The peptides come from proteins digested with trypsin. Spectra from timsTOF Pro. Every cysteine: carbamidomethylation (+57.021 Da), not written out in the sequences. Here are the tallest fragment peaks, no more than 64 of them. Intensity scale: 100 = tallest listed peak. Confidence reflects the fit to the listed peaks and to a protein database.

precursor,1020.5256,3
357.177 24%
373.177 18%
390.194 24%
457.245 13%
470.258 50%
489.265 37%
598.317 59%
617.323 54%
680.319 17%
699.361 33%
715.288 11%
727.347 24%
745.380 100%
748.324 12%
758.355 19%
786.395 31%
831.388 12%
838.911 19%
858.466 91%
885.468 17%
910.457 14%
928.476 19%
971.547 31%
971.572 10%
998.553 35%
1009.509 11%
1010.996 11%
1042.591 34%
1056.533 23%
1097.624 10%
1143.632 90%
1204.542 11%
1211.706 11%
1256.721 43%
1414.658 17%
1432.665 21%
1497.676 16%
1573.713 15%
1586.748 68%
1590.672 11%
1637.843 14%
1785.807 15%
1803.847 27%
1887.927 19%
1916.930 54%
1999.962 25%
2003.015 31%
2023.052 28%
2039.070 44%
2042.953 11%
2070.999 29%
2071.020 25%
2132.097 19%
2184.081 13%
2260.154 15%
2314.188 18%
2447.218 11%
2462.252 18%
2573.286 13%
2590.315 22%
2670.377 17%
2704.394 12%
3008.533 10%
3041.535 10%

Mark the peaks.
390.194 = y3 +QDK, 489.265 = y4 +V, 617.323 = y5 +Q, 745.380 = y6 +Q, 858.466 = y7 +L, 971.547 = y8 +L, 1042.591 = y9 +A, 1143.632 = y10 +T, 1256.721 = y11 +I, 2132.097 = y19, 2260.154 = y20 +Q, 2462.252 = y22 +TT, 2590.315 = y23 +Q, 357.177 = b3 +DLQ, 470.258 = b4 +I, 598.317 = b5 +Q, 699.361 = b6 +T, 928.476 = b8 +TQ, 1056.533 = b9 +Q, 1432.665 = b12 +M[Oxidation]QT, 1803.847 = b16, 1916.930 = b17 +I, 2670.377 = b24, 373.177 = y3-NH3, 2573.286 = y23-NH3, 910.457 = b8-H2O, 1414.658 = b12-H2O, 1586.748 = b14-H2O, 1999.962 = b18-H2O, 2071.020 = b19-H2O, 2184.081 = b20-H2O

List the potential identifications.
1) DLQIQTTQQM[Oxidation]QTTAAQITALLQQVQDK (prob. 99%)

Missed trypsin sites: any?
No, none.

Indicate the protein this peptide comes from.
Uncharacterized protein (GSONMT00012332001, A0A060YH37, Oncorhynchus mykiss), residues 404 to 430; number of other genes with the same peptide: 1.

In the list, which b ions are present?
b3, b4, b5, b6, b8, b9, b12, b16, b17 and b24.

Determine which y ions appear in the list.
y3, y4, y5, y6, y7, y8, y9, y10, y11, y19, y20, y22 and y23.